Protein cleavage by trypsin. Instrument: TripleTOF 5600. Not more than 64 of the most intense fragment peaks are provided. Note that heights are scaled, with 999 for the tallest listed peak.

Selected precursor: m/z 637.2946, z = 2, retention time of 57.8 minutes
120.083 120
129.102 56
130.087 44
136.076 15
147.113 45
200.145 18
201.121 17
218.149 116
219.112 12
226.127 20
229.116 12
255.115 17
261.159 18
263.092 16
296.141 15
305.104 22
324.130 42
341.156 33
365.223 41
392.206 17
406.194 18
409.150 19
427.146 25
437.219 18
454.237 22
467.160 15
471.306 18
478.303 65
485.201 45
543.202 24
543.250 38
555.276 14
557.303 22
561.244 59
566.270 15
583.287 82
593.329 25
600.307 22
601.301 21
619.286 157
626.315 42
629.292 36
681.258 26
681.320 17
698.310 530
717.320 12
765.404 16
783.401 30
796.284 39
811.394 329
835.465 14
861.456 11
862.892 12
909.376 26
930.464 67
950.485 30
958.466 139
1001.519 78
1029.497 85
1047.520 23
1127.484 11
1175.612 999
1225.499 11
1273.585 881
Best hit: S[Phospho]RDLEDLFAK
Probability correct: 0.99
Mods: phosphorylation on S1 | Molecular formula: C52H85N14O21P | Precursor error: -0.4 ppm | Explained intensity: 58% | Observed mass: 1272.575 Da
Ions assigned:
120.083 imm F
129.102 y1-H2O
130.087 y1-NH3
147.113 y1
201.121 y2-NH3
218.149 y2
226.127 b2-H3PO4
341.156 b3-H3PO4
365.223 y3
406.194 b7-H3PO4++
454.237 b4-H3PO4
478.303 y4
583.287 b5-H3PO4
593.329 y5
681.258 b5
698.310 b6-H3PO4
796.284 b6
811.394 b7-H3PO4
835.465 y7
909.376 b7
950.485 y8
958.466 b8-H3PO4
1029.497 b9-H3PO4
1127.484 b9
1273.585 precursor